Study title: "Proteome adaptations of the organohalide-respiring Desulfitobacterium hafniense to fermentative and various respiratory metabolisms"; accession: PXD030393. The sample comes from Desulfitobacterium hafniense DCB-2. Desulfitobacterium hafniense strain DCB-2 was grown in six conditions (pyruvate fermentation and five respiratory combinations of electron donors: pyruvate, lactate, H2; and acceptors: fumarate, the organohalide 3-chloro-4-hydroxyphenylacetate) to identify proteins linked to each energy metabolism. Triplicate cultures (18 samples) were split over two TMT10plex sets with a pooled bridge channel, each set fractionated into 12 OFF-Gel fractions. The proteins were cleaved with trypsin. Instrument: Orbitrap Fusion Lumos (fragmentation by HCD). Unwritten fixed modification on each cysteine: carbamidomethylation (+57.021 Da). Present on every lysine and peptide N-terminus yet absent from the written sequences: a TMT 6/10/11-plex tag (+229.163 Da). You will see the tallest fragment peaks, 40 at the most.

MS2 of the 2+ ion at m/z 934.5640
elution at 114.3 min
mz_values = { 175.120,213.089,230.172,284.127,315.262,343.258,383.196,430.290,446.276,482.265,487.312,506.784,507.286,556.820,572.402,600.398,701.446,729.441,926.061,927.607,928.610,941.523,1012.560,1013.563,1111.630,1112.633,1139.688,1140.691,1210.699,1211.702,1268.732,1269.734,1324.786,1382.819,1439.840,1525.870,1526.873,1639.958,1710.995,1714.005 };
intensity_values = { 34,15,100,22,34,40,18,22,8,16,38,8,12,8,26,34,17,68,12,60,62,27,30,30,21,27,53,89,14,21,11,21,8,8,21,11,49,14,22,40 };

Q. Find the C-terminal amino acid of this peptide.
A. Arginine, symbol R.

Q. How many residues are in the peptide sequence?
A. Residues: 16.

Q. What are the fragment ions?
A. 175.120 -> y1+; 446.276 -> y4+; 927.607 -> y9+; 1139.688 -> y11+; 1268.732 -> y12+; 1525.870 -> y15+; 343.258 -> b1+; 430.290 -> b2+; 487.312 -> b3+; 600.398 -> b4+; 729.441 -> b5+; 941.523 -> b7+; 1012.560 -> b8+; 1111.630 -> b9+; 1210.699 -> b10+; 315.262 -> a1+; 572.402 -> a4+; 701.446 -> a5+; 213.089 -> int. PD; 284.127 -> int. PDA; 383.196 -> int. PDAV; 482.265 -> int. PDAVV; 230.172 -> intact tag; 928.610 -> y9+ iso1; 1013.563 -> b8+ iso1; 1112.633 -> b9+ iso1

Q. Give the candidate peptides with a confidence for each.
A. LSGLEPDAVVIVATVR (confidence 99%)

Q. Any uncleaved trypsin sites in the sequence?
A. Zero missed sites.

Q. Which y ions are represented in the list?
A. y1, y4, y9, y11, y12 and y15.

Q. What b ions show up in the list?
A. b1, b2, b3, b4, b5, b7, b8, b9 and b10.

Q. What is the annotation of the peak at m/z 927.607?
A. The m/z 927.607 peak is y9+, meaning the last 9 residues (AVVIVATVR), charge 1+.